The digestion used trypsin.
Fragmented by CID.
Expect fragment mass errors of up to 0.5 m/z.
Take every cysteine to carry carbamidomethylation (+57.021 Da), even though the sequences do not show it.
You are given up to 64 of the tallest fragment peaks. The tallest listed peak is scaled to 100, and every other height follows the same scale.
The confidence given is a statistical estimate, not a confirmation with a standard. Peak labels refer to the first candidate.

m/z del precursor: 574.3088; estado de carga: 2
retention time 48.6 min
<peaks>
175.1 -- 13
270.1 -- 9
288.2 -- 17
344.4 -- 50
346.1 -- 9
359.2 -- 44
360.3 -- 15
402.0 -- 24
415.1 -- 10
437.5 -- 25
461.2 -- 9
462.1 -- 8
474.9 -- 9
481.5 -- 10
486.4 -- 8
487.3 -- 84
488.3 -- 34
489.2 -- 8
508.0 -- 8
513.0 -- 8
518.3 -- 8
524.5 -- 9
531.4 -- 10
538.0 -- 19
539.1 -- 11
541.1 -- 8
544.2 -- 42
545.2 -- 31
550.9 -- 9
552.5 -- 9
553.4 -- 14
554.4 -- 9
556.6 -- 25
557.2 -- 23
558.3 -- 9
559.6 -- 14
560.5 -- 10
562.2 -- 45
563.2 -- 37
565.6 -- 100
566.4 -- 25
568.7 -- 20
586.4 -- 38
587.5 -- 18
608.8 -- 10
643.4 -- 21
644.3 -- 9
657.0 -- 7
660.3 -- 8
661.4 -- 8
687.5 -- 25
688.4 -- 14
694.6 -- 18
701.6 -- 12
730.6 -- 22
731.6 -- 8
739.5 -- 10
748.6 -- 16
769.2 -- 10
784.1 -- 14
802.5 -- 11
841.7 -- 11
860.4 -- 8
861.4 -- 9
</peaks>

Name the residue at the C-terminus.
Arginine, i.e. R.

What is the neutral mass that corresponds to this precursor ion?
Subtract 1.00728 from the m/z and multiply the result by 2: 1146.603 Da.

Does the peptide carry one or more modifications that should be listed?
Yes. Modification list: cyclisation to pyroglutamate on the N-terminus.

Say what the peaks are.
{"y1+ +R": 175.1, "y2+ +L": 288.2, "y3+ +A": 359.2, "y4+ +K": 487.3, "y5+ +V": 586.4, "y6+ +T": 687.5, "y6++": 344.4, "y7+ +D": 802.5, "y7++": 402.0, "y8++ +A": 437.5, "b3+ +(pyro)-QYA": 346.1, "b4+ +D": 461.2, "b5+ +T": 562.2, "b8+ +VKA": 860.4, "b5-H2O+": 544.2, "b6-H2O+": 643.4, "prec-H2O++": 565.6, "y3+ isotope": 360.3, "y4+ isotope": 488.3, "y5+ isotope": 587.5, "y6+ isotope": 688.4}

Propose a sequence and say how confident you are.
(pyro)-QYADTVKALR
Est. probability: 99%

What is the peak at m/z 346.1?
m/z 346.1 is labelled b3+, which refers to the first 3 residues (QYA), charge 1+.

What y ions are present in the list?
y1, y2, y3, y4, y5, y6, y7 and y8.